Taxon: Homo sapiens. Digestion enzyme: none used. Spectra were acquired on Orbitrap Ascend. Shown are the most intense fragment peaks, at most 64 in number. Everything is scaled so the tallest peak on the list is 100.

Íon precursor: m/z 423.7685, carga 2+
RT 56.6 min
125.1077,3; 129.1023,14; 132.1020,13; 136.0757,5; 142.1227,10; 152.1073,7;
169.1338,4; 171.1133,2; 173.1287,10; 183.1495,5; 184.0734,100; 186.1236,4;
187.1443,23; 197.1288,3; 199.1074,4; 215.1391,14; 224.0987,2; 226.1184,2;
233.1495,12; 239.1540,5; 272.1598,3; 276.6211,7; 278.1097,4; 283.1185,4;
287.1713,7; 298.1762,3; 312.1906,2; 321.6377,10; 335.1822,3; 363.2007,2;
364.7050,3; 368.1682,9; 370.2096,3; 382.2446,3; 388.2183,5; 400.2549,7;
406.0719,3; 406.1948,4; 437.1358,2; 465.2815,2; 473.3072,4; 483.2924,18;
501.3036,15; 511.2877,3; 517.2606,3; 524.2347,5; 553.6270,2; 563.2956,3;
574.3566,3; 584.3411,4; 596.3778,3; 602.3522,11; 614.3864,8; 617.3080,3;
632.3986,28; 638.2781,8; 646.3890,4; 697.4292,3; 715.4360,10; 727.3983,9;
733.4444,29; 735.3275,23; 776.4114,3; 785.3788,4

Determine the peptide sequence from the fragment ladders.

In neutral form, the 2+ precursor at m/z 423.7685 has a mass of 845.522 Da.

The y ladder begins at 19.018 (water plus a proton) and is read from the C-terminus:
y1 132.1020: +113.0842 = L/I
y2 233.1495: +101.0475 = T
y 632.3986: +399.2491 = a gap, not read here
y 733.4444: +101.0458 = T
Last y ion to whole peptide (MH+): 113.09 = L/I

The b ladder begins at 1.007 (a proton) and is read from the N-terminus:
b2 215.1391: +214.1318 = a gap that could be L/I + T
b3 272.1598: +57.0207 = G
b4 400.2549: +128.0951 = K
b5 501.3036: +101.0487 = T
b6 614.3864: +113.0828 = L/I
b7 715.4360: +101.0496 = T
Spacing between the final b ion and MH+ minus water: 113.08 = L/I

The peptide LTGKTITL is the match, with a theoretical mass of 845.522 Da. Caveat: nothing in these steps tells L from I.

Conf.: near certain, 99%
Marked peaks: 132.10 y1, 233.15 y2, 632.40 y6, 733.44 y7, 215.14 b2, 272.16 b3, 400.25 b4, 501.30 b5, 614.39 b6, 715.44 b7, 197.13 b2-H2O, 382.24 b4-H2O, 483.29 b5-H2O, 596.38 b6-H2O, 697.43 b7-H2O, 187.14 a2, 473.31 a5, 287.17 TGK internal, 388.22 TGKT internal